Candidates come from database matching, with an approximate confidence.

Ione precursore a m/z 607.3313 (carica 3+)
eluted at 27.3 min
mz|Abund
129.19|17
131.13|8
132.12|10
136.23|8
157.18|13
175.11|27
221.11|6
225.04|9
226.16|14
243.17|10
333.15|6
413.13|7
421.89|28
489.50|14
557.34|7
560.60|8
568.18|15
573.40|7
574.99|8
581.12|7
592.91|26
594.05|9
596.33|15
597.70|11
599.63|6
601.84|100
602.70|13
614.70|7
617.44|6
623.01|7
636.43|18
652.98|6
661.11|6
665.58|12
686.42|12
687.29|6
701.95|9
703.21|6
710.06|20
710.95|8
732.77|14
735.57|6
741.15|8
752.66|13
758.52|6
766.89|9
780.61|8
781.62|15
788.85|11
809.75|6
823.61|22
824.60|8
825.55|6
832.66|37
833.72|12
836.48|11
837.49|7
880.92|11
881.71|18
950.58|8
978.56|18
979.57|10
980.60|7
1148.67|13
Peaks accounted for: y1 at 175.11 | y5 at 617.44 | y8 at 978.56 | y9^2 at 568.18 | y12^2 at 732.77 | y13^2 at 788.85 | y14^2 at 832.66 | b5 at 557.34 | b6 at 686.42 | b7^2 at 421.89 | b11^2 at 652.98 | b12^2 at 710.06 | b13^2 at 766.89 | y1-H2O at 157.18 | b2-H2O at 226.16 | a1 at 129.19 | b14^2 or y14-H2O^2 at 823.61 | Imm-Y at 136.23 | b6 13C at 687.29 | y8 13C at 979.57
Sequence: RSLSIERPTYTNLNR
Match probability: 0.99
PTMs: none | Monoisotopic mass: 1818.9700 Da | Mass error: +1.1 ppm | Cleavages seen: 11 of 14 | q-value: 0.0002 | Taxon: Arabidopsis thaliana | Neutral mass: 1818.972 Da | Order taken from the database: S4-I5, P8-Y10

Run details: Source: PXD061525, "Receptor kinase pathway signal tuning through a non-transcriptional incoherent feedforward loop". This one is from Arabidopsis thaliana. The sample: treatment: mock; material: seedlings; time: 2 h treatment; extract: anti-GFP immunoprecipitate, MAKR5 gel band 60-100 kDa. Digested with trypsin. MS instrument: Orbitrap Fusion. Fragment m/z values are accurate only to about 0.5.